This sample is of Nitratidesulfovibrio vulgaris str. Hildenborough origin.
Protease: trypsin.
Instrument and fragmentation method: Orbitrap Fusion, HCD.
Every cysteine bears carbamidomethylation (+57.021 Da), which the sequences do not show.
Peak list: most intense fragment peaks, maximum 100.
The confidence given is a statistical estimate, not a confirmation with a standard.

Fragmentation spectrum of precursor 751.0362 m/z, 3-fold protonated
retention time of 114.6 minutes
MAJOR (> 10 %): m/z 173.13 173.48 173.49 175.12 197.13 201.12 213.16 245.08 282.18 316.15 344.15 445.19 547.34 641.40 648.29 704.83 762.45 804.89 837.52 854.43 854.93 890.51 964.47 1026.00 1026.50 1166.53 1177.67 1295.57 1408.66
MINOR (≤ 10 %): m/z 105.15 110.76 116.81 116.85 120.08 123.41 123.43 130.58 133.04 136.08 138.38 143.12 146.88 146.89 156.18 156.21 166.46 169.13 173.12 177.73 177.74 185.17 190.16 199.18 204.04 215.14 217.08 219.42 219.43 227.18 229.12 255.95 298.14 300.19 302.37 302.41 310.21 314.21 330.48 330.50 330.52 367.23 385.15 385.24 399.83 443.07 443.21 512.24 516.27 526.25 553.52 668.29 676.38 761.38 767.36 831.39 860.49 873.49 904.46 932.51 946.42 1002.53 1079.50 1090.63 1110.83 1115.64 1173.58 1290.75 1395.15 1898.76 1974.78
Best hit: SLDEVVSLLESDCQEPFKR
Chance of being right: 0.99
Next best: none in contention
Error: +1.3 ppm
Share of listed intensity explained: 56%
Backbone bonds with an ion: 14 of 18
Protein's organism: Nitratidesulfovibrio vulgaris
Neutral mass: 2250.087 Da
Residues the ladder does not order: S1-L2, C13-Q14, P16-K18
Fragment ions: immonium F at 120.08, immonium C(cam) at 133.04, a2 at 173.13, y1 at 175.12, internal-LL-CO at 199.18, b2 at 201.12, internal-ES at 217.08, internal-LL at 227.18, internal-LD at 229.12, internal-DE at 245.08, internal-VSL-H2O at 282.18, b3-H2O at 298.14, internal-VSL at 300.19, internal-SLL at 314.21, b3 at 316.15, internal-DEV at 344.15, internal-DEVV at 443.21, b4 at 445.19, b5-H2O at 526.25, y4 at 547.34, y10++ at 648.29, y5 at 676.38, y11++ at 704.83, y12++ at 761.38, y13++ at 804.89, y14++ at 854.43, y14++ M+1 at 854.93, y7 at 964.47, y17++ at 1026.00, y17++ M+1 at 1026.50, y8 at 1079.50, y9 at 1166.53, y10 at 1295.57, y11 at 1408.66